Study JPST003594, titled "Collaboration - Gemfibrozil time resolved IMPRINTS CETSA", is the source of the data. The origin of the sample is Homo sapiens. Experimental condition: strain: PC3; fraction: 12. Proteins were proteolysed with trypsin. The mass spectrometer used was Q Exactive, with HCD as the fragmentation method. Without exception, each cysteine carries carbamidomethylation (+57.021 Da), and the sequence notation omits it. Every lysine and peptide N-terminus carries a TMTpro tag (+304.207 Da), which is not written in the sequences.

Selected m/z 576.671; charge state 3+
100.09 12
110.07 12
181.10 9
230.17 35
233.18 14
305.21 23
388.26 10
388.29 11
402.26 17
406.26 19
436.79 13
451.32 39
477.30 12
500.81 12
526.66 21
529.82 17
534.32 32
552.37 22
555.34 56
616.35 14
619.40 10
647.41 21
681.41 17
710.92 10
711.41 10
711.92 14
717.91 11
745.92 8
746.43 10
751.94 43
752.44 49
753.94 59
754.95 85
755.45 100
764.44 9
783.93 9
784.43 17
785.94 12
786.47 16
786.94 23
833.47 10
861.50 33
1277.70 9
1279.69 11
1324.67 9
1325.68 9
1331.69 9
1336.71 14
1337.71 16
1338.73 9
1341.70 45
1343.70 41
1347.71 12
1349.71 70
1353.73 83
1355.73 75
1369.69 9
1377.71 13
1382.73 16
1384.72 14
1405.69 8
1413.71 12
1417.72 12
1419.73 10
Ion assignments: 305.21 = whole tag, 402.26 = b5++, 406.26 = b1, 451.32 = y1, 477.30 = b2, 534.32 = b3, 552.37 = y2, 555.34 = p-CH4SO+++, 647.41 = b4, 681.41 = y3, 861.50 = y5-CH4SO
First choice: TAGLRPM(+15.99)ETK
Chance of being right: 0.90
Other contenders: none
Formula: C62[13C]14H132N16[15N]4O22S | Theoretical neutral mass: 1726.9897 Da | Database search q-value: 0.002 | Species: Homo sapiens | Precursor neutral mass: 1726.991 Da